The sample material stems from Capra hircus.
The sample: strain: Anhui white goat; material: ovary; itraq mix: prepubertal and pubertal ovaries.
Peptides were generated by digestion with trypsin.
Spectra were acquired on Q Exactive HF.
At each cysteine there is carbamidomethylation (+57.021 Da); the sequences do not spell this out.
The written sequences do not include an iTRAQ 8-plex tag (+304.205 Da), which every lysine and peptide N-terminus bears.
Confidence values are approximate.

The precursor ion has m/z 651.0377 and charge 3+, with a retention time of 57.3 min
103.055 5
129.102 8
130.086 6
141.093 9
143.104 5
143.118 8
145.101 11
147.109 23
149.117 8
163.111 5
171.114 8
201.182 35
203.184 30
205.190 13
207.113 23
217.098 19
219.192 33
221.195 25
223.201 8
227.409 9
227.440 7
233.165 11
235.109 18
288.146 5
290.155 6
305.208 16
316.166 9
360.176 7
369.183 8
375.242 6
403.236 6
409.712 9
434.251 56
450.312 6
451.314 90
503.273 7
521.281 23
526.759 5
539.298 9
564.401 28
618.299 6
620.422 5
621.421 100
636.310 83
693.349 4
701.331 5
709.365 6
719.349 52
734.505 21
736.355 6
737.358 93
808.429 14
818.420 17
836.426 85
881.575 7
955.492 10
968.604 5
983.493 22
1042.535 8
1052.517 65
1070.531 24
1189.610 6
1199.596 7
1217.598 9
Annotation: 143.118 -> int LG-CO | 171.114 -> int LG | 207.113 -> int FS-CO | 217.098 -> int FS-H2O | 235.109 -> int FS | 305.208 -> whole tag | 434.251 -> b1 | 451.314 -> y1 | 503.273 -> b2-H2O | 521.281 -> b2 | 564.401 -> y2 | 618.299 -> b3-H2O | 621.421 -> y3 | 636.310 -> b3 | 709.365 -> a4 | 719.349 -> b4-H2O | 734.505 -> y4 | 737.358 -> b4 | 808.429 -> a5 | 818.420 -> b5-H2O | 836.426 -> b5 | 881.575 -> y5 | 968.604 -> y6 | 983.493 -> b6 | 1042.535 -> a7 | 1052.517 -> b7-H2O | 1070.531 -> b7 | 1199.596 -> b8-H2O | 1217.598 -> b8
Peptide call: ESN[Deamidated]TVFSFLGLK
Confidence: near certain
Lower-ranked matches: -
Modified residues: deamidation on N3
Intensity explained: 72%
Bonds covered: 11 of 11
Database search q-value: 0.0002
Neutral mass: 1950.091 Da